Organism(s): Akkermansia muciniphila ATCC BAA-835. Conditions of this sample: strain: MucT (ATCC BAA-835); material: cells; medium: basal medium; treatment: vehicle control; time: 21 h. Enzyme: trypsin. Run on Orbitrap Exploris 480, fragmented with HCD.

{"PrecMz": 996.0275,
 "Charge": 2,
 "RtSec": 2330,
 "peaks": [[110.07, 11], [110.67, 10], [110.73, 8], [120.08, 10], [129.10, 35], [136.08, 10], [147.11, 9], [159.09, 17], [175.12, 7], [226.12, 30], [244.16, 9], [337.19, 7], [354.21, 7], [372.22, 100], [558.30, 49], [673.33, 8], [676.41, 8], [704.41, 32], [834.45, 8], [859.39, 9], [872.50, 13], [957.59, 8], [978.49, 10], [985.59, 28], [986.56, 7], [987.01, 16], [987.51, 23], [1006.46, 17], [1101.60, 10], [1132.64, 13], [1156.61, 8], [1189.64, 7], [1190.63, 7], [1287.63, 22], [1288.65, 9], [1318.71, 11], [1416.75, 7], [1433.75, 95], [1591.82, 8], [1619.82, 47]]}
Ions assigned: 147.11 y1 +K | 372.22 y3 +PQ | 558.30 y4 +W | 673.33 y5 +D | 859.39 y7 +GE | 1006.46 y8 +F | 1287.63 y11 +PAI | 704.41 b6 | 872.50 b8 +PA | 985.59 b9 +I | 1132.64 b10 +F | 1318.71 b12 +GE | 1433.75 b13 +D | 1619.82 b14 +W | 129.10 y1-H2O | 354.21 y3-H2O | 676.41 a6 | 957.59 a9 | 1591.82 a14 | 987.01 p-H2O²⁺ | 987.51 p-NH3²⁺ | 226.12 internal PQ | 120.08 immonium F | 136.08 immonium Y | 159.09 immonium W
Proposed peptide: RVYATLPAIFGEDWPQK [very strong]
Molecular formula: C94H139N23O25
Mass error: +4.6 ppm
Matched intensity: 84%
Bond coverage: 8 of 16
Precursor neutral mass: 1990.040 Da
Stretches of unproven order: R1-L6, P7-A8, G11-E12, P15-Q16